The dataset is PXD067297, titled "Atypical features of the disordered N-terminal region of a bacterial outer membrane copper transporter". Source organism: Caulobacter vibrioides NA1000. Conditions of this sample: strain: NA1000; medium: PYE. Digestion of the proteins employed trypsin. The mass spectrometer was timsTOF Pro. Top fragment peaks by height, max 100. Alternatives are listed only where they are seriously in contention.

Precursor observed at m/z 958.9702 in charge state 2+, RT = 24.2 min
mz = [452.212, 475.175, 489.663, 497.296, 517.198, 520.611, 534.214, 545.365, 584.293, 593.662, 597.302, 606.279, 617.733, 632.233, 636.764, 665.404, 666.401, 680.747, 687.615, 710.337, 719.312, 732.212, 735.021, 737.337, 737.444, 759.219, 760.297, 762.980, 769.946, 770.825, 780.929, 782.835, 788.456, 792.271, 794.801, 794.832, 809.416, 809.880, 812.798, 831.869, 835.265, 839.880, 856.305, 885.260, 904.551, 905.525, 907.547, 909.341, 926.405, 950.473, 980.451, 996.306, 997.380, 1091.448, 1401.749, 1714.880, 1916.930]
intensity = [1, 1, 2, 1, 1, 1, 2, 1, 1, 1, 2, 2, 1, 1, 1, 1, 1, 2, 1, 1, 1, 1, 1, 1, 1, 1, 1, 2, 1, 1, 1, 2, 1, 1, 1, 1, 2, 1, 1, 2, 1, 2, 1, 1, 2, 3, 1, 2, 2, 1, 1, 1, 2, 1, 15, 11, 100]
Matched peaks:
ion	m/z
y6	665.404
y14	1401.749
y16++ +TD	809.416
y17 +P	1714.880
p	1916.930
First choice: SDPTDPADDVPAAPAPKPR
ID confidence: 90%
Formula: C82H129N23O30
Monoisotopic mass: 1915.9276 Da
Precursor error: -0.9 ppm
Intensity explained: 64%
Cleavages seen: 4 of 18
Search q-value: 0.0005
Neutral mass: 1915.926 Da
Order taken from the database: S1-D2, T4-D5, P6-A13, P14-R19